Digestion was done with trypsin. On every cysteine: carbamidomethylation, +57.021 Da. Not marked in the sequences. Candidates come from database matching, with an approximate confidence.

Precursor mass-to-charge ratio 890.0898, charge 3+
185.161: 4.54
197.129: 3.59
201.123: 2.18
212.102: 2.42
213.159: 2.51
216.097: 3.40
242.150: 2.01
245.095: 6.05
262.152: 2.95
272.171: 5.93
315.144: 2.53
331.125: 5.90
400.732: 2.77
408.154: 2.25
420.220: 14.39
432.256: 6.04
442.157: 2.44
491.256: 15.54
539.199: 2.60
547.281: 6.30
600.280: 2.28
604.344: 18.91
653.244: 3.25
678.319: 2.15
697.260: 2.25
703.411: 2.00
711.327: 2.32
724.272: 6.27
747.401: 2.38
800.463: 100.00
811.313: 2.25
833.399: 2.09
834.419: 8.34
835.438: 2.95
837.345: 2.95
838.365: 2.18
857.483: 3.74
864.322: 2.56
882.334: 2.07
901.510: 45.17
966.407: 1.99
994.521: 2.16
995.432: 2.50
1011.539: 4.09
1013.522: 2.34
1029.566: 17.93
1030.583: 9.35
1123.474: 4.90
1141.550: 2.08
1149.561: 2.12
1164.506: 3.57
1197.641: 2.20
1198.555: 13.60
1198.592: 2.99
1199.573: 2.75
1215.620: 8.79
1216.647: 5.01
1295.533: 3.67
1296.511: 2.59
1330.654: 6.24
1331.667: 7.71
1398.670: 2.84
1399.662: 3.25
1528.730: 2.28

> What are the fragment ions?
mz,ion
197.129,PV internal
216.097,QS internal
242.150,LQ internal
262.152,y2
315.144,WQ internal
331.125,SQD internal
400.732,y8²⁺
420.220,y4
491.256,y5
539.199,PMYM(ox) internal
604.344,y6
653.244,PMYM(ox)N internal
697.260,b6
703.411,y7
800.463,y8
811.313,b7
882.334,b8
901.510,y9
995.432,b9
1029.566,y10
1123.474,b10
1141.550,y20²⁺
1197.641,y11-H2O
1198.555,y21-NH3²⁺
1330.654,y12
1331.667,y12 isotope
1528.730,y14-NH3

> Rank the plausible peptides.
- ASPMYM(ox)NALQSQDWQTPVLASASR, probability 85%
- ASPM(ox)YMNALQSQDWQTPVLASASR, probability 15%
Probably mixed in: VIAWQHYNESGIYQEWTSSQSDISSIDGLSR (4+), giving b2 213.159, y4 432.256, y5 547.281, y7 747.401, b12 1398.670